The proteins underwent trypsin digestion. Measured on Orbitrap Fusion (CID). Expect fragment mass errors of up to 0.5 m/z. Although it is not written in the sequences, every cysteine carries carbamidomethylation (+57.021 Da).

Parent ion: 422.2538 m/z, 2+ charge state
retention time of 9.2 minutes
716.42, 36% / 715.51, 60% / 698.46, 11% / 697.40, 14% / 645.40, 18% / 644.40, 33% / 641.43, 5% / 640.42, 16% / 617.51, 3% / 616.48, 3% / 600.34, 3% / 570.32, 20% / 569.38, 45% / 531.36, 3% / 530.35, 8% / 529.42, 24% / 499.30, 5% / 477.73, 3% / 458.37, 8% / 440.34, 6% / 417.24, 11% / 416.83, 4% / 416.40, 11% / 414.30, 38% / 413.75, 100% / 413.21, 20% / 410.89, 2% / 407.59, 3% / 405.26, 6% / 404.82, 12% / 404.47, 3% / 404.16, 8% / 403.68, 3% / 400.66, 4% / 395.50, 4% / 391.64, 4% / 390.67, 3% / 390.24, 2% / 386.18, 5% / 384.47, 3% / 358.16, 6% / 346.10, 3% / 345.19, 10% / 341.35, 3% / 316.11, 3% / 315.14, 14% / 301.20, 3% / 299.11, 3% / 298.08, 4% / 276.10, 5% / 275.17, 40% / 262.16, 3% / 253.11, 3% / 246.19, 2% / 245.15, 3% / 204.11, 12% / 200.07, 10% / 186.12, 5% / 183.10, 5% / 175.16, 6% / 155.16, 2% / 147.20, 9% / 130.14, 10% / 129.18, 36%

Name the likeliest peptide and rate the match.
KADAIVAR (prob. 99%)

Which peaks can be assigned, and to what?
715.51 = y7 | 716.42 = y7 isotope | 644.40 = y6 | 529.42 = y5 | 413.21 = prec-H2O^2 | 697.40 = y7-H2O | 315.14 = b3 | 345.19 = y3 | 200.07 = b2 | 530.35 = y5 isotope | 458.37 = y4 | 175.16 = y1 | 440.34 = y4-H2O | 386.18 = b4 | 499.30 = b5 | 183.10 = b2-NH3 | 298.08 = b3-NH3 | 246.19 = y2

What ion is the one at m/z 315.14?
mz=315.14; ion=b3; description=the first 3 residues (KAD), charge 1+

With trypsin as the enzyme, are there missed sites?
The missed-cleavage count is 1, with no cut after K1.